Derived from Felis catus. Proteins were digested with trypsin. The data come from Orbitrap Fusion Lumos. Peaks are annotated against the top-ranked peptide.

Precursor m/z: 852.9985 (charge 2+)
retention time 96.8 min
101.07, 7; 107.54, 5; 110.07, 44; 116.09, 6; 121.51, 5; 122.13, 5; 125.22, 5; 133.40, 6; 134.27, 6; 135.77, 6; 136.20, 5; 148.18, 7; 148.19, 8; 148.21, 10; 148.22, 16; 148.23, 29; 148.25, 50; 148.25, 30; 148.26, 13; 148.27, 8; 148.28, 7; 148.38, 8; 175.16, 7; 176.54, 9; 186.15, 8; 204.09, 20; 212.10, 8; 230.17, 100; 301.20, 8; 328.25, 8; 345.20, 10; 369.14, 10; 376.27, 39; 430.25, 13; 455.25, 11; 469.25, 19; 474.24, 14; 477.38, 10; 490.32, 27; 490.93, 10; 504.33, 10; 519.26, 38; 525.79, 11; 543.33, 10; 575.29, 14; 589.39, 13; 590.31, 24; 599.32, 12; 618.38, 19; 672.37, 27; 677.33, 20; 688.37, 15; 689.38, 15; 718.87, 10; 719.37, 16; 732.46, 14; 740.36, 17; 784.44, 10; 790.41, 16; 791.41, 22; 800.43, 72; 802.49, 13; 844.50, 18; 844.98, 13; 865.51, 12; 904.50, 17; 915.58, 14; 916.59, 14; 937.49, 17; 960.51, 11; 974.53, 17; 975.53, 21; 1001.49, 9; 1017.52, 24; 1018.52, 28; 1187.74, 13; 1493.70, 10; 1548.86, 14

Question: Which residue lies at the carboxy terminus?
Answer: Lysine (K)

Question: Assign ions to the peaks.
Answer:
230.17 whole tag
376.27 y1
519.26 b3
677.33 b5
618.38 y3
974.53 b8
790.41 b6
916.59 y6 isotope
915.58 y6
802.49 y5
504.33 y2
101.07 imm Q

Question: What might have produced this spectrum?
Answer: (tmt)-SSDASLLALNQK(tmt)
Certainty: almost certain